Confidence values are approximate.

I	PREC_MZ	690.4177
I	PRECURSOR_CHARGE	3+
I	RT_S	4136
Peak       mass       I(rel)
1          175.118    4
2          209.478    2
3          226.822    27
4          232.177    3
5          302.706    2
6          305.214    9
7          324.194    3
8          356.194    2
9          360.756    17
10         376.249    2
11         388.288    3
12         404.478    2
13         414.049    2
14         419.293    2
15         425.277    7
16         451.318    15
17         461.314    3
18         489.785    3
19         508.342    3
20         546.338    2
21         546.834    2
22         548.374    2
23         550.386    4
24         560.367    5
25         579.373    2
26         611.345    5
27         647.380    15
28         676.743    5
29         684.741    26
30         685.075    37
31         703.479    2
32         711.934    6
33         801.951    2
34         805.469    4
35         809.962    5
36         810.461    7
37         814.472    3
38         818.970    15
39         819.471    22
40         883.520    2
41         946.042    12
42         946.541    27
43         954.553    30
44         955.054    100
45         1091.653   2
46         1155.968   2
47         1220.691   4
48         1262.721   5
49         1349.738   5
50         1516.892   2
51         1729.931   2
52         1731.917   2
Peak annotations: {"y1": 451.318, "y3++": 360.756, "y4++": 425.277, "y9++": 711.934, "b1": 461.314, "b3": 647.380, "b3++": 324.194, "b6++": 489.785, "b7": 1091.653, "b7++": 546.338, "b8": 1220.691, "b9": 1349.738, "b11++": 809.962, "y3-NH3": 703.479, "b5-NH3": 814.472, "p-NH3+++": 684.741, "cleaved tag": 305.214, "p-NH3+++ M+1": 685.075, "b11++ M+1": 810.461}
Best match: [TMTpro]-RADAIFIEELRK[TMTpro]
P(correct): 0.99
Also possible: none
PTMs: a TMTpro tag on the N-terminus and a TMTpro tag on K12
Calculated monoisotopic mass: 2068.2290 Da
Precursor mass error: +1.1 ppm
Intensity explained: 36%
Precursor neutral mass: 2068.231 Da

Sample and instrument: Proteins were cut into peptides with trypsin. These spectra were measured on Orbitrap Fusion Lumos.